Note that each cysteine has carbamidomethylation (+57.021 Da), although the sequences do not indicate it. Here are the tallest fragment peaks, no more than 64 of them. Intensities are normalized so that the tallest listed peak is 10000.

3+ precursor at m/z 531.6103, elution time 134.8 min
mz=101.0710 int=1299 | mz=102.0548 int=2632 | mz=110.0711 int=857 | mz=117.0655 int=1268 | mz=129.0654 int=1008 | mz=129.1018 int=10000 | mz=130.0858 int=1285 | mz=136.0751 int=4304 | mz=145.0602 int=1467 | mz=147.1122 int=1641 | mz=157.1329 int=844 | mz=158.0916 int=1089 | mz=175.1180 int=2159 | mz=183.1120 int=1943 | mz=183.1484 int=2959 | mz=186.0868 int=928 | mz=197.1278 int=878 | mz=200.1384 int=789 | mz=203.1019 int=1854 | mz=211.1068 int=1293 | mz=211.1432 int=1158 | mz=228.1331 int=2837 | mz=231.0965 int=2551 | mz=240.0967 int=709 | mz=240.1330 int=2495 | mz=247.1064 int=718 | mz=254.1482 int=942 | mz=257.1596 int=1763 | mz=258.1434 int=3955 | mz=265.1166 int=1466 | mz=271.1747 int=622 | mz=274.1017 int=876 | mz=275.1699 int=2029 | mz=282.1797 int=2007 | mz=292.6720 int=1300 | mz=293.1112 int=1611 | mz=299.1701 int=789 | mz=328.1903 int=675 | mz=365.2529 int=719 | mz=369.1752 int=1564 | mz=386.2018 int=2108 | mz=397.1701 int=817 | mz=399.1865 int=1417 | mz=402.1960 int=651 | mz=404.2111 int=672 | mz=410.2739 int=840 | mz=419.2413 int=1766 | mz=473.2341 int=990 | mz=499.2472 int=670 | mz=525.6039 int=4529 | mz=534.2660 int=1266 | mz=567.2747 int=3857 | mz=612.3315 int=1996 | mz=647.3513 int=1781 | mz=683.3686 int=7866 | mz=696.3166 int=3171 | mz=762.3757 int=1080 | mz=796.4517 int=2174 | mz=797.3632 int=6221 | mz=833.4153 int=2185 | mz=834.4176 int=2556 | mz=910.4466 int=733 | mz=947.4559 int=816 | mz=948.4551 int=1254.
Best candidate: SGEKPIALTEYEQK
Confidence in the match: 0.99
Modified residues: none | Monoisotopic mass: 1591.8094 Da | Error: -0.2 ppm | Backbone bonds with an ion: 12 of 13 | Measured neutral mass: 1591.809 Da | Residues whose order the peaks leave open: S1-G2
Peak labels:
mz=101.0710 int=1299 = imm(Q) | mz=102.0548 int=2632 = imm(E) | mz=110.0711 int=857 = unknown | mz=117.0655 int=1268 = a2 | mz=129.0654 int=1008 = unknown | mz=129.1018 int=10000 = y1-H2O | mz=130.0858 int=1285 = y1-NH3 | mz=136.0751 int=4304 = imm(Y) | mz=145.0602 int=1467 = b2 | mz=147.1122 int=1641 = y1 | mz=157.1329 int=844 = unknown | mz=158.0916 int=1089 = unknown | mz=175.1180 int=2159 = unknown | mz=183.1120 int=1943 = unknown | mz=183.1484 int=2959 = PI-CO internal | mz=186.0868 int=928 = unknown | mz=197.1278 int=878 = unknown | mz=200.1384 int=789 = unknown | mz=203.1019 int=1854 = TE-CO internal | mz=211.1068 int=1293 = unknown | mz=211.1432 int=1158 = PI internal | mz=228.1331 int=2837 = unknown | mz=231.0965 int=2551 = TE internal | mz=240.0967 int=709 = unknown | mz=240.1330 int=2495 = unknown | mz=247.1064 int=718 = unknown | mz=254.1482 int=942 = unknown | mz=257.1596 int=1763 = y2-H2O | mz=258.1434 int=3955 = y2-NH3 | mz=265.1166 int=1466 = EY-CO internal | mz=271.1747 int=622 = unknown | mz=274.1017 int=876 = b3 | mz=275.1699 int=2029 = y2 | mz=282.1797 int=2007 = PIA internal | mz=292.6720 int=1300 = unknown | mz=293.1112 int=1611 = EY internal | mz=299.1701 int=789 = unknown | mz=328.1903 int=675 = unknown | mz=365.2529 int=719 = unknown | mz=369.1752 int=1564 = unknown | mz=386.2018 int=2108 = y3-H2O | mz=397.1701 int=817 = unknown | mz=399.1865 int=1417 = y6(2+) | mz=402.1960 int=651 = b4 | mz=404.2111 int=672 = y3 | mz=410.2739 int=840 = KPIA internal | mz=419.2413 int=1766 = unknown | mz=473.2341 int=990 = unknown | mz=499.2472 int=670 = b5 | mz=525.6039 int=4529 = p-H2O(3+) | mz=534.2660 int=1266 = unknown | mz=567.2747 int=3857 = y4 | mz=612.3315 int=1996 = b6 | mz=647.3513 int=1781 = unknown | mz=683.3686 int=7866 = b7 | mz=696.3166 int=3171 = y5 | mz=762.3757 int=1080 = unknown | mz=796.4517 int=2174 = b8 | mz=797.3632 int=6221 = y6 | mz=833.4153 int=2185 = unknown | mz=834.4176 int=2556 = unknown | mz=910.4466 int=733 = y7 | mz=947.4559 int=816 = unknown | mz=948.4551 int=1254 = unknown.
Probably co-isolated: LNADLDMLR (2+), giving 175.1180 y1; 228.1331 b2; 299.1701 b3; 419.2413 y3; 534.2660 y4; 647.3513 y5; 762.3757 y6; 833.4153 y7; 947.4559 y8

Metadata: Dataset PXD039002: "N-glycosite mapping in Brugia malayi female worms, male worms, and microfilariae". The biological source of the sample is Brugia malayi. Sample conditions: material: whole worms; time: adult male; treatment: PNGase F deglycosylation in 18O water; extract: total tryptic peptides (no enrichment). Enzymatic digestion was performed using trypsin. The mass spectrometer used for acquisition was Q Exactive.